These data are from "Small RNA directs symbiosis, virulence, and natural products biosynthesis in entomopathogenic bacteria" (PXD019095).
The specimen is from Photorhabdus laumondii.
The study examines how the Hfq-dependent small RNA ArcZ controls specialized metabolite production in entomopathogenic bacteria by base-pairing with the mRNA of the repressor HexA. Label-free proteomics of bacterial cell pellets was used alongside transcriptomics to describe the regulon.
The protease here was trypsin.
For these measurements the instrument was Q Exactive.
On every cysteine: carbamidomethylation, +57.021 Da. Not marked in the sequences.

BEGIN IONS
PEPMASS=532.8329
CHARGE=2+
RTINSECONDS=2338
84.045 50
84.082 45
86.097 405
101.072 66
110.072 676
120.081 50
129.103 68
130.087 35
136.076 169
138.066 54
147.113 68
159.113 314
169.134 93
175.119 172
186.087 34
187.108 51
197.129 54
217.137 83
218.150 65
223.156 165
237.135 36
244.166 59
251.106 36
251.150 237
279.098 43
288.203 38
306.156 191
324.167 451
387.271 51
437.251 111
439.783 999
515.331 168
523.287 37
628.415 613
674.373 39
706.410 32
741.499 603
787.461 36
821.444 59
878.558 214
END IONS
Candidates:
  SVHLLQVLR (99%)
Mods: none
Matched intensity: 83%
Backbone bonds with an ion: 7 of 8
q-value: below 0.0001
Taxon: Photorhabdus laumondii
Neutral mass: 1063.651 Da
Order not fixed by the main ion series: S1-V2
Peak assignments: 439.783 -> y7²⁺, 110.072 -> imm. H, 628.415 -> y5, 741.499 -> y6, 324.167 -> b3, 86.097 -> imm. L/I, 159.113 -> a2, 251.150 -> int HL, 878.558 -> y7, 306.156 -> b3-H2O, 175.119 -> y1, 515.331 -> y4, 223.156 -> int HL-CO, 437.251 -> b4, 101.072 -> imm. Q, 187.108 -> b2, 387.271 -> y3, 84.045 -> imm. Q-NH3, 288.203 -> y2, 237.135 -> int VH